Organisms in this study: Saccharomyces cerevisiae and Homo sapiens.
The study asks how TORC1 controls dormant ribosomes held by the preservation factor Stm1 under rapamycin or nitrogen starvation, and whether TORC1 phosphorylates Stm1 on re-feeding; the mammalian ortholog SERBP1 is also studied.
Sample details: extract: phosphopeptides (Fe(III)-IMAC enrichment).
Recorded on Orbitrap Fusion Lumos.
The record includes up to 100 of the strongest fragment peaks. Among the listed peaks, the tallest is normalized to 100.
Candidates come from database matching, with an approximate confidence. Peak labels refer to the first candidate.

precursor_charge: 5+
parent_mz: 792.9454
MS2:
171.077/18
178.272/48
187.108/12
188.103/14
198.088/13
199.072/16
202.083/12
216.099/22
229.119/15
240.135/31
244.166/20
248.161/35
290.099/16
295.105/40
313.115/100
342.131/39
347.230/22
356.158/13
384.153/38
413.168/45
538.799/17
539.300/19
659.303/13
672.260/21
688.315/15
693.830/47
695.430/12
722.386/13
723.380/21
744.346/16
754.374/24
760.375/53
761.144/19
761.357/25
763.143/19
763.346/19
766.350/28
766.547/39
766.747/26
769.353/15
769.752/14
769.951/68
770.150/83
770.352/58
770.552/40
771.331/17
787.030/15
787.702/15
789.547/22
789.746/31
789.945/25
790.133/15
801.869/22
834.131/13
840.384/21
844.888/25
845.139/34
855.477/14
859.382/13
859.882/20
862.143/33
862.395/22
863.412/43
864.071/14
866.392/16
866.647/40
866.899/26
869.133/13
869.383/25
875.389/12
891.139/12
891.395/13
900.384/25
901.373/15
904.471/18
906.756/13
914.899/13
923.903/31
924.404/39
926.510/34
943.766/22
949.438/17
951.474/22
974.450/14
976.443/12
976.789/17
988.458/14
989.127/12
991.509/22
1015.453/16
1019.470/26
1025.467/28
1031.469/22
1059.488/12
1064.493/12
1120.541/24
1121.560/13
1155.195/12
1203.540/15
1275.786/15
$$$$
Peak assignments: no ion series assigned
Rank 1: not identified